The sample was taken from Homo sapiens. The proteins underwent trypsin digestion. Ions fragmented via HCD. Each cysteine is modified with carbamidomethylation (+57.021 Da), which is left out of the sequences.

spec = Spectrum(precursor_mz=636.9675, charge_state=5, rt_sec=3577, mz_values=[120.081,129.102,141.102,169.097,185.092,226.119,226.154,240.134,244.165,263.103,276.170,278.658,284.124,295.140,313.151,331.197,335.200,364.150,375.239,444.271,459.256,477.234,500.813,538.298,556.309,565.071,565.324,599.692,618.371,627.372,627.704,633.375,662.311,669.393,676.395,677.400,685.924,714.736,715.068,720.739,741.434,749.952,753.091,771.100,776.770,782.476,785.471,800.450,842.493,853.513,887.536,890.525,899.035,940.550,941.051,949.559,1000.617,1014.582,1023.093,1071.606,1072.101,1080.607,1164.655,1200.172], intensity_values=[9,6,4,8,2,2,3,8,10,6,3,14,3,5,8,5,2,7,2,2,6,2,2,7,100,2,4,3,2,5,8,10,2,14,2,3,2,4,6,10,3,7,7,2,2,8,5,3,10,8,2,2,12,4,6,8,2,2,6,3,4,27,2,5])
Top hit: FKVKSSPLIEKLQANLTFDPAALLPGASPK (prob. 99%)
Mods: none
Chemical formula: C148H242N36O41
Monoisotopic mass: 3179.7958 Da
Mass error: +1.7 ppm
Explained intensity: 91%
Neutral mass: 3179.801 Da
Residues whose order the peaks leave open: F1-K2, K4-S6, P7-L8, E10-L12, G26-A27, P29-K30
Peak annotations: 120.081 = imm(F), 129.102 = y1-H2O, 141.102 = int. PA-CO, 169.097 = int. PA, 185.092 = int. SP, 226.119 = int. PGA, 226.154 = y2-H2O, 240.134 = int. PAA, 244.165 = y2, 263.103 = int. FD, 276.170 = b2, 278.658 = y6 2+, 284.124 = int. DPA, 313.151 = int. PGAS, 331.197 = y3, 335.200 = y7 2+, 364.150 = int. TFD, 375.239 = b3, 444.271 = b8 2+, 459.256 = y5, 477.234 = int. LTFD, 500.813 = b9 2+, 538.298 = y6-H2O, 556.309 = y6, 599.692 = b16 3+, 633.375 = b17 3+, 669.393 = y7, 677.400 = b6, 685.924 = b12 2+, 720.739 = b19 3+, 741.434 = b13-NH3 2+, 749.952 = b13 2+, 753.091 = b20 3+, 776.770 = b21 3+, 782.476 = y8, 785.471 = b14 2+, 800.450 = b22 3+, 842.493 = b15 2+, 853.513 = y9, 887.536 = b8, 890.525 = b16-NH3 2+, 899.035 = b16 2+, 940.550 = b17-H2O 2+, 941.051 = b17-NH3 2+, 949.559 = b17 2+, 1000.617 = b9, 1014.582 = b18-NH3 2+, 1023.093 = b18 2+, 1071.606 = b19-H2O 2+, 1072.101 = b19-NH3 2+, 1080.607 = b19 2+, 1164.655 = b21 2+, 1200.172 = b22 2+